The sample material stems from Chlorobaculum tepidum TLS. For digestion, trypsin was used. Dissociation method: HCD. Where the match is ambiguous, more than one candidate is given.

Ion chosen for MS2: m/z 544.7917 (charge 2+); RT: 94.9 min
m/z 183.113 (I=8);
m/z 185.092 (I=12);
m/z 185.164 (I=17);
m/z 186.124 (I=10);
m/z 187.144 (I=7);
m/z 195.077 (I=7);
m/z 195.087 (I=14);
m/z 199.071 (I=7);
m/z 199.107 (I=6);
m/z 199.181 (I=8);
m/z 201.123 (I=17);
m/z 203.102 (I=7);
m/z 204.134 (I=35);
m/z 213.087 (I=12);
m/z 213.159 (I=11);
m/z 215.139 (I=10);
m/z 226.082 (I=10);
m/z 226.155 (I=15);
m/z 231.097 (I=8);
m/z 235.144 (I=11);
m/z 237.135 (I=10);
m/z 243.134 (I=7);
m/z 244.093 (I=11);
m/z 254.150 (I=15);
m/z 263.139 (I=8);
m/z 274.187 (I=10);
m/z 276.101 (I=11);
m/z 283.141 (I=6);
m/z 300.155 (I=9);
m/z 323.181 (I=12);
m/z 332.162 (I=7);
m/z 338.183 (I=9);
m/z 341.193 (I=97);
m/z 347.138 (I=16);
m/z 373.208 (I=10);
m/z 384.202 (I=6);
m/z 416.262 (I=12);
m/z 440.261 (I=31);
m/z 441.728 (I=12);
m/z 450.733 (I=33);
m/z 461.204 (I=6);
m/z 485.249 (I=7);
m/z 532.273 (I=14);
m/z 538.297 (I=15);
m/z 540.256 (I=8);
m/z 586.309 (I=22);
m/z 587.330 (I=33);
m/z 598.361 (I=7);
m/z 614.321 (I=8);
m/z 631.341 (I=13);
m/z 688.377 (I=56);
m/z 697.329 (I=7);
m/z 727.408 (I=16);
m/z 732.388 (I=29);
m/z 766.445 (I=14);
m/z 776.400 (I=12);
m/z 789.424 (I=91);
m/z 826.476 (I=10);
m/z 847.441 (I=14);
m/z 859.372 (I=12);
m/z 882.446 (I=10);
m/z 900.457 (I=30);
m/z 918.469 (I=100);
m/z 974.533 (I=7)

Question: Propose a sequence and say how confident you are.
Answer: GLETTFVHGK
How sure: 0.99
Runners-up: none close

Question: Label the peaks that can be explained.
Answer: internal-TT-18 185.092, y2-18 186.124, internal-HG 195.087, internal-TT 203.102, y2 204.134, internal-ET-18 213.087, internal-LE-28 215.139, internal-ET 231.097, internal-VH 237.135, internal-LE 243.134, b3 300.155, y3-18 323.181, y3 341.193, internal-FVH 384.202, y4 440.261, y8-18^2 450.733, internal-TFVH 485.249, y5 587.330, y6 688.377, y7 789.424, y8-18 900.457, y8 918.469

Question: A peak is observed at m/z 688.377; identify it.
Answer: You are looking at y6 at m/z 688.377, which corresponds to the last 6 residues (TFVHGK), charge 1+.

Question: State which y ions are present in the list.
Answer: y2, y3, y4, y5, y6, y7 and y8.

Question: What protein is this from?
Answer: Acetylglutamate kinase (argB, P59297), residues 67 to 76.

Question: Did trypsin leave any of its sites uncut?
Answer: No missed sites.